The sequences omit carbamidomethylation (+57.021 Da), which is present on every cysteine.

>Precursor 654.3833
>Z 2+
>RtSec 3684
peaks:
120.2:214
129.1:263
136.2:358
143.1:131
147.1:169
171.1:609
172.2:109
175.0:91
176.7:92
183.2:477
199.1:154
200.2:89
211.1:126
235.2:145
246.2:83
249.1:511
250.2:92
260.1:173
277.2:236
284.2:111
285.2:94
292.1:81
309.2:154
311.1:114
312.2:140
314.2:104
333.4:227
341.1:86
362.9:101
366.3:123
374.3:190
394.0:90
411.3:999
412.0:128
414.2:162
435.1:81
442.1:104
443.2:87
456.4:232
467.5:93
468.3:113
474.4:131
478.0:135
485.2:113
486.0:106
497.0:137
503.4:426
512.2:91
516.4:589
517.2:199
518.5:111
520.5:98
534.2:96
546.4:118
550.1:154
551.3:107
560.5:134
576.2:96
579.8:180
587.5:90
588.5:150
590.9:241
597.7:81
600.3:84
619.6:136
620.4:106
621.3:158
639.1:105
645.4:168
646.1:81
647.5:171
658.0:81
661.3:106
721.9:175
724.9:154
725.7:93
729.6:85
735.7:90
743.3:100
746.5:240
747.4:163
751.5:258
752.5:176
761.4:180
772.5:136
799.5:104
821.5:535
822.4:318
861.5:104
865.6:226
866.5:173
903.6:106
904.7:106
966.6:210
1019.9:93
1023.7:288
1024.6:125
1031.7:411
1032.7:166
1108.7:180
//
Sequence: IYPLPHMPVLK
Confidence: firm
Mods: none
Chemical formula: C64H102N14O13S
Precursor mass error: +3.7 ppm
Bonds covered: 7 of 10
From protein: Succinate dehydrogenase iron-sulfur subunit (sdhB, Q84FZ2)
Protein positions: 128-138
Observed mass: 1306.752 Da
Order not fixed by the main ion series: I1-Y2, P8-L10
Labelled peaks: {"y1+": 147.1, "y4+": 456.4, "y5+": 587.5, "y6++": 362.9, "y7+": 821.5, "y7++": 411.3, "y9+": 1031.7, "y9++": 516.4, "b2+": 277.2, "b3+": 374.3, "a2+": 249.1, "parent-H2O++": 645.4, "Y immonium": 136.2, "y7+ isotope": 822.4, "y9+ isotope": 1032.7}

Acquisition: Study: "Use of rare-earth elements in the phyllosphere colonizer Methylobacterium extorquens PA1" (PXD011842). The sample derives from Methylorubrum extorquens PA1. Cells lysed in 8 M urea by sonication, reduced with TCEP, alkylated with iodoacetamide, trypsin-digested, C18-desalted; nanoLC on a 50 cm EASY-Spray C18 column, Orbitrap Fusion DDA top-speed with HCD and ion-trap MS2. The sample: strain: PA1; material: bacterial cells. Proteins were digested with trypsin. Mass spectrometer Orbitrap Fusion, fragmentation HCD. Fragments were measured at unit resolution, so match them within 0.5 m/z.